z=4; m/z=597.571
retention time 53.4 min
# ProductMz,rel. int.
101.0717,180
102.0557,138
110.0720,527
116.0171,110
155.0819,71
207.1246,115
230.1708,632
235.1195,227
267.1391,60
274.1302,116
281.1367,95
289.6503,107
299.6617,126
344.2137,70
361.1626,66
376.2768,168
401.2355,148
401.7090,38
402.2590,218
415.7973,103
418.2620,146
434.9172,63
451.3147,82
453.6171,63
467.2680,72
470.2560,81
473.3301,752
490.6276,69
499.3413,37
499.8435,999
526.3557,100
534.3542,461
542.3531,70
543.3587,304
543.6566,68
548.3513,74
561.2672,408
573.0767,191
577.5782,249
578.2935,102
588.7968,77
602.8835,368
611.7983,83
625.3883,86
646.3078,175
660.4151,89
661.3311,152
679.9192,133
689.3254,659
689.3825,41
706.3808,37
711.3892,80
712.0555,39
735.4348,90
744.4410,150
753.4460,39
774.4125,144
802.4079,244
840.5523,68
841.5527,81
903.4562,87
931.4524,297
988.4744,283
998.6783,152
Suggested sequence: (+229.16)-NGC(+57.02)QLEGPHS(+79.97)PAK(+229.16)PK(+229.16), probability 0.99
Mods: a TMT 6/10/11-plex tag on the N-terminus, carbamidomethylation on C3, phosphorylation on S10, a TMT 6/10/11-plex tag on K13 and a TMT 6/10/11-plex tag on K15
Theoretical neutral mass: 2386.2437 Da
Protein match: Testis-specific Y-encoded-like protein 4 (Tspyl4, Q8VD63)
Taxon: Mus musculus
Neutral mass: 2386.255 Da
Interpreted peaks: 376.2768 y1, 473.3301 y2, 415.7973 y3²⁺, 451.3147 y4²⁺, 998.6783 y5, 499.8435 y5²⁺, 434.9172 y7³⁺, 467.2680 y8³⁺, 344.2137 b1, 401.2355 b2, 561.2672 b3, 689.3254 b4, 802.4079 b5, 931.4524 b6, 988.4744 b7, 611.7983 b9²⁺, 534.3542 y6-H3PO4²⁺, 602.8835 y7-H3PO4²⁺, 679.9192 y9-H3PO4²⁺, 744.4410 y10-H3PO4²⁺, 646.3078 b10-H3PO4²⁺, 661.3311 a4, 774.4125 a5, 903.4562 a6, 573.0767 precursor-H3PO4⁴⁺, 155.0819 internal-GP, 207.1246 internal-PH-CO, 235.1195 internal-PH, 526.3557 internal-PAK(+229.16), 101.0717 Imm-Q, 102.0557 Imm-E, 110.0720 Imm-H, 230.1708 tag ion

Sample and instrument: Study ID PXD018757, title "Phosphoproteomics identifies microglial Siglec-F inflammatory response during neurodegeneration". Source species: Mus musculus. The enzyme used for digestion was trypsin. The peptide ions were fragmented by HCD.